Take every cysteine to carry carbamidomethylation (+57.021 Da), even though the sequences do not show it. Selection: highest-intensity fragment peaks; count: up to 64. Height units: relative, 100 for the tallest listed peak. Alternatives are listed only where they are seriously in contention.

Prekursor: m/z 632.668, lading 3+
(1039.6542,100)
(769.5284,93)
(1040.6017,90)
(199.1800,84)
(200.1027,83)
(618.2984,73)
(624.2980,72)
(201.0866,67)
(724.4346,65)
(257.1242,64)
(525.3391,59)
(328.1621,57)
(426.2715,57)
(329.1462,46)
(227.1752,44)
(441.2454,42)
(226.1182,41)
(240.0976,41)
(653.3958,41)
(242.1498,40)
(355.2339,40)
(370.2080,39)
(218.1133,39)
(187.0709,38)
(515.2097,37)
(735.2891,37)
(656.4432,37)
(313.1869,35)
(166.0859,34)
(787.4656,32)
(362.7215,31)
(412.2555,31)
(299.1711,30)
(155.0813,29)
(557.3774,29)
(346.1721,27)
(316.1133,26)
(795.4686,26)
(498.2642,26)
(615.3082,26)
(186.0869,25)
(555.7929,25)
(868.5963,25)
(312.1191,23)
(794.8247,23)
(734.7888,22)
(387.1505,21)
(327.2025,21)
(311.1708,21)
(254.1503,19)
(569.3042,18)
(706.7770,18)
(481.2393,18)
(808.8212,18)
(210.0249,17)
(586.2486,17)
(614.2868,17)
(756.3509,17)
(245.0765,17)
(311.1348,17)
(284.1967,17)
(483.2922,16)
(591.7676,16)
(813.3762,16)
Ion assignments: 218.1133 y2 | 346.1721 y3 | 227.1752 b2 | 355.2339 b3 | 426.2715 b4 | 525.3391 b5 | 653.3958 b6 | 724.4346 b7 | 795.4686 b8 | 200.1027 y2-H2O | 201.0866 y2-NH3 | 328.1621 y3-H2O | 329.1462 y3-NH3 | 441.2454 y4-H2O | 199.1800 a2 | 257.1242 int(AGQ) | 299.1711 int(QAV) | 313.1869 int(LQA) | 316.1133 int(AED) | 370.2080 int(LQQ) | 387.1505 int(AAED) | 412.2555 int(LQAV)
Rank 1: ILQAVQAAEDAAGQALQQA
Conf.: firm
Mods: none
Backbone bonds with an ion: 9 of 18
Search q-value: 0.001
Organism: Homo sapiens
Cleavage: one end was not made by the enzyme

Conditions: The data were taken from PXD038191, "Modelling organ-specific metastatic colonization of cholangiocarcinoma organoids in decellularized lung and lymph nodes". Organism: Homo sapiens. Experimental condition: material: decellularized lung tissue. Digestion: trypsin. Instrument: Orbitrap Fusion Lumos; fragmentation: HCD.